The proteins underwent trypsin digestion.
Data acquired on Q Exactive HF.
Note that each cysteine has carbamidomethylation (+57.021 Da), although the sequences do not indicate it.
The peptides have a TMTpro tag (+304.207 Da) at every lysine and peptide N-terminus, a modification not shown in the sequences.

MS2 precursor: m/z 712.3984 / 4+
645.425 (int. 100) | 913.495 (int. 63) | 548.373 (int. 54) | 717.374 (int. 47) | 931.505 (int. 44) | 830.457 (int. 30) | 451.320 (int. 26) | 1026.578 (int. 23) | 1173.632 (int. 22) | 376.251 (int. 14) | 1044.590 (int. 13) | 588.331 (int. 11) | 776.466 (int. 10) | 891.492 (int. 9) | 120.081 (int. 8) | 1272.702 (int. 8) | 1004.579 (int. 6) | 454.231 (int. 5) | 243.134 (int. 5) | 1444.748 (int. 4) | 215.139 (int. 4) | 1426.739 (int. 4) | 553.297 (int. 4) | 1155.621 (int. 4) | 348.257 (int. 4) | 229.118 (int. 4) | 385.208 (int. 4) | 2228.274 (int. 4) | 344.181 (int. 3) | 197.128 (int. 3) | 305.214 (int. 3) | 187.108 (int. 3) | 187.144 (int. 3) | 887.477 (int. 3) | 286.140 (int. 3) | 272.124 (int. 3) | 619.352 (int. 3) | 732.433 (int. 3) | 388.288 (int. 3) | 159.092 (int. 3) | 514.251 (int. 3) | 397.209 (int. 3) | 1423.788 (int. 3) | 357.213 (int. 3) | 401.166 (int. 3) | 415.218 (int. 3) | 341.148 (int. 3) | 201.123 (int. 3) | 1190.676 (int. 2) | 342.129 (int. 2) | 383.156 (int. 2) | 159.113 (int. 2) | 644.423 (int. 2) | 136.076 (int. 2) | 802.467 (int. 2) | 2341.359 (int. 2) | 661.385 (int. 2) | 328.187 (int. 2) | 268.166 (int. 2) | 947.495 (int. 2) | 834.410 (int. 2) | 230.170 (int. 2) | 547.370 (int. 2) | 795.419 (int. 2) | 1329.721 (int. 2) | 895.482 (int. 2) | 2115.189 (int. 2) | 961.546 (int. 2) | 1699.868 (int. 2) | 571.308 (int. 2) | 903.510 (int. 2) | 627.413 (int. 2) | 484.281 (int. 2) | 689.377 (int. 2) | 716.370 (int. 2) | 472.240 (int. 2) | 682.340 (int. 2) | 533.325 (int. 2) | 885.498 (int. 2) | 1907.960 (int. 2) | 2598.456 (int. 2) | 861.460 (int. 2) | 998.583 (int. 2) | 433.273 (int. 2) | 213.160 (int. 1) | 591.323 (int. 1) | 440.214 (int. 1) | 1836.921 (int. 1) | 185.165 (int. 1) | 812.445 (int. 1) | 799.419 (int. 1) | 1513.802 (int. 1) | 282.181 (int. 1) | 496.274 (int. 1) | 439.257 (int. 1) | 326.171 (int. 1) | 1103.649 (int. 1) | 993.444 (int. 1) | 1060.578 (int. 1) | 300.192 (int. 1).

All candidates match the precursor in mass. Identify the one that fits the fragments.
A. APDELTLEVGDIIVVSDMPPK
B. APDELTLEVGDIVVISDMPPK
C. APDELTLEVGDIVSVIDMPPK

C fits best.

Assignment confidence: high, 99%
Annotated peaks: internal VS-CO = 159.113, internal IV-CO = 185.165, internal VS = 187.108, internal LT-CO = 187.144, internal LT-H2O = 197.128, internal EV-CO = 201.123, internal IV = 213.160, internal LT = 215.139, internal EV = 229.118, internal EL = 243.134, internal VGD = 272.124, internal IVS-H2O = 282.181, internal EVG = 286.140, internal IVS = 300.192, cleaved tag = 305.214, internal ELT-H2O = 326.171, internal DIV = 328.187, internal PDE = 342.129, internal ELT = 344.181, a1 = 348.257, b1 = 376.251, internal VGDI = 385.208, internal EVGD = 401.166, internal DIVS = 415.218, y1 = 451.320, y2 = 548.373, b3 = 588.331, y3-H2O = 627.413, y3 = 645.425, a4 = 689.377, b4 = 717.374, y4 = 776.466, a5 = 802.467, b5-H2O = 812.445, b5 = 830.457, y5 = 891.492, a6 = 903.510, b6-H2O = 913.495, b6 = 931.505, y6 = 1004.579, b7-H2O = 1026.578, b7 = 1044.590, y7 = 1103.649, b8-H2O = 1155.621, b8 = 1173.632, y8 = 1190.676, b9 = 1272.702, b10 = 1329.721, p++ = 1423.788, b11-H2O = 1426.739, b11 = 1444.748